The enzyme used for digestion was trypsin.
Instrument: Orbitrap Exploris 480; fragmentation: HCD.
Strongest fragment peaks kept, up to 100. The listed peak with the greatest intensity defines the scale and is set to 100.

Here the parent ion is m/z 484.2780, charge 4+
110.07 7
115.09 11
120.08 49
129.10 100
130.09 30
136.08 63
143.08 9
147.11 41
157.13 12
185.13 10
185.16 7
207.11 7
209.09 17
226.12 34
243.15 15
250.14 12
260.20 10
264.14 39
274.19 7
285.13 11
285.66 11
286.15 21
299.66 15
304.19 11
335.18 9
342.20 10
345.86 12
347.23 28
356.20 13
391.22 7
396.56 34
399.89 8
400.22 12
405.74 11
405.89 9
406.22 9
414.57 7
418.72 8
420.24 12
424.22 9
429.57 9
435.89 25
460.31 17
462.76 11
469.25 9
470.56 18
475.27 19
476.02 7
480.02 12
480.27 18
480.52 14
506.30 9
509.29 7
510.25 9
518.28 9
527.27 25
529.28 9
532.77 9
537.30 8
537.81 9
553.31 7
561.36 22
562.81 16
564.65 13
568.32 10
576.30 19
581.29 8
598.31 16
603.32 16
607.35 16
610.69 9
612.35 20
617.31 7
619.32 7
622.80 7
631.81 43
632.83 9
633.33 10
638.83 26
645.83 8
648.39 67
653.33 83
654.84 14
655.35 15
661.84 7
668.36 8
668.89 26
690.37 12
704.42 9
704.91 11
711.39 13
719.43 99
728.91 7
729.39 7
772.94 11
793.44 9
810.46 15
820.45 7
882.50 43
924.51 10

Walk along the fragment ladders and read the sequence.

At charge 4+, a precursor m/z of 484.2780 gives a neutral mass of 1933.083 Da.

y series | from C-terminus | start H2O + H+ (19.018):
y1 147.11: +128.09 = K
y2 260.20: +113.09 = L/I
y3 347.23: +87.03 = S
y4 460.31: +113.08 = L/I
y5 561.36: +101.05 = T
y6 648.39: +87.03 = S
y7 719.43: +71.04 = A
y8 882.50: +163.07 = Y
MH+ - last y ion: 1051.59 = an unresolved gap

The b series is read from the N-terminus and starts from a proton (1.007):
b2 243.15: +242.14 = maybe E + L/I, or K + N; order not shown
b4 527.27: +284.12 = maybe F + H; order not shown
b5 598.31: +71.04 = A
b6 711.39: +113.08 = L/I
b7 810.46: +99.07 = V
b8 924.51: +114.05 = N

b 924.51 plus y 882.50 differs from the neutral mass plus two protons by 128.09 = K

What the steps support is [242.14 Da][284.12 Da]ALVNKYASTLSLK; they leave the rest open. L is written for L/I.

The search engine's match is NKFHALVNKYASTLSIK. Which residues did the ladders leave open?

242.14 = NK (calculated 242.138)
284.12 = FH (calculated 284.127)
Whole peptide: calculated 1933.079 Da, measured 1933.083.

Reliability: confident, 99%
Assignments:
129.10	y1-H2O
719.43	y7
648.39	y6
136.08	Y immonium
120.08	F immonium
882.50	y8
147.11	y1
264.14	b4++
226.12	b2-NH3
130.09	y1-NH3
347.23	y3
668.89	y12++
527.27	b4
561.36	y5
612.35	y11++
460.31	y4
607.35	y16+++
562.81	y10++
598.31	b5
299.66	b5++
243.15	b2
810.46	b7
564.65	y15+++
356.20	b6++
711.39	b6
480.02	precursor-NH3++++
157.13	AL-CO internal
405.74	b7++
772.94	y14++
462.76	b8++
285.13	FH internal
260.20	y2
185.13	AL internal
924.51	b8
704.42	y13++
518.28	b9-NH3++
510.25	b4-NH3
406.22	b10+++ isotope
793.44	b7-NH3
405.89	b10+++
429.57	b11+++
469.25	FHAL internal
581.29	b5-NH3
110.07	H immonium